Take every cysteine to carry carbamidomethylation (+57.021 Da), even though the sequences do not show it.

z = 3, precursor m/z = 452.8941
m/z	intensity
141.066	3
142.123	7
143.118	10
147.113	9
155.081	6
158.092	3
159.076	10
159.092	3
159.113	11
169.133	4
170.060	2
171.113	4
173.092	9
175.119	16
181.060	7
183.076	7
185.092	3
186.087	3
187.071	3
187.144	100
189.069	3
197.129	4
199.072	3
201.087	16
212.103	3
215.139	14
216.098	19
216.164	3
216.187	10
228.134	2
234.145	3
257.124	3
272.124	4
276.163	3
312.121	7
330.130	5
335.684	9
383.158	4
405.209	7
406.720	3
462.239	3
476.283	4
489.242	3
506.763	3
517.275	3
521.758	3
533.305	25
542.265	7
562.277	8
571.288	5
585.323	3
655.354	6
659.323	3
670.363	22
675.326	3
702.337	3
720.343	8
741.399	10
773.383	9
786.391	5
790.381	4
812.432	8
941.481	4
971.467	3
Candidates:
  SQVAGQMLHGGGSK (prob. 99%)
Modifications: none
Monoisotopic mass: 1355.6616 Da
Mass error: -0.8 ppm
Matched intensity: 16%
Bond coverage: 9 of 13
Source protein: Carnitine O-acetyltransferase (CRAT, Q08DN5)
Position in protein: 302-315
Measured neutral mass: 1355.660 Da
Assignments: {"y1": 147.113, "y2": 234.145, "y5": 405.209, "y6": 542.265, "y7": 655.354, "y8": 786.391, "y10": 971.467, "y11++": 521.758, "b2": 216.098, "b6": 571.288, "b12++": 562.277, "b2-NH3": 199.072}

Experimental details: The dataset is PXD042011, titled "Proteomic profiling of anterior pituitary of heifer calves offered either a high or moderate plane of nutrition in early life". This one is from Bos taurus. Sample details: material: anterior pituitary; time: 21 weeks of age. enzyme=trypsin. The spectra come from Q Exactive HF, and fragmentation was by HCD.